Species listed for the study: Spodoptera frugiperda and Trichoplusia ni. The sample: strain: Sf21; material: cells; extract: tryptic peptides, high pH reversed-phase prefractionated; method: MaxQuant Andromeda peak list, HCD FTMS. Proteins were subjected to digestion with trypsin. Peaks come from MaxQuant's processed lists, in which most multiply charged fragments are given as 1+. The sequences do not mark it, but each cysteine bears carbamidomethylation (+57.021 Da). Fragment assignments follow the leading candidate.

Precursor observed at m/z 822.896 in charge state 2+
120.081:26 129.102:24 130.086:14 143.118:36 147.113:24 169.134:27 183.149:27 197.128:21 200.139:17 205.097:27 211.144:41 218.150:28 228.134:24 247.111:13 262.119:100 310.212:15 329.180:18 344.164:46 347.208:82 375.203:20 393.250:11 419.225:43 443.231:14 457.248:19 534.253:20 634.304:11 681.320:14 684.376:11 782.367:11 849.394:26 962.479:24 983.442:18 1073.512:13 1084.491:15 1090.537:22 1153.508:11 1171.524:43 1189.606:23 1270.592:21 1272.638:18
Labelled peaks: 147.113 [y1+ +K]; 419.225 [y4+ +GSQ]; 534.253 [y5+ +D]; 681.320 [y6+ +F]; 782.367 [y7+ +T]; 983.442 [y9+ +SN]; 1084.491 [y10+ +T]; 1171.524 [y11+ +S]; 1270.592 [y12+ +V]; 205.097 [b2+ +FG]; 262.119 [b3+ +G]; 375.203 [b4+ +I]; 129.102 [y1-H2O+]; 130.086 [y1-NH3+]; 1153.508 [y11-H2O+]; 347.208 [a4+]; 228.134 [GGI internal]; 120.081 [Imm-F]
Match: FGGIVSTSNTFDGSQK [confident, 99%]
Mods: none; Calculated mass: 1643.7791 Da; Explained intensity: 53%; Measured neutral mass: 1643.777 Da; Stretches of unproven order: F1-G2, S8-N9, G13-Q15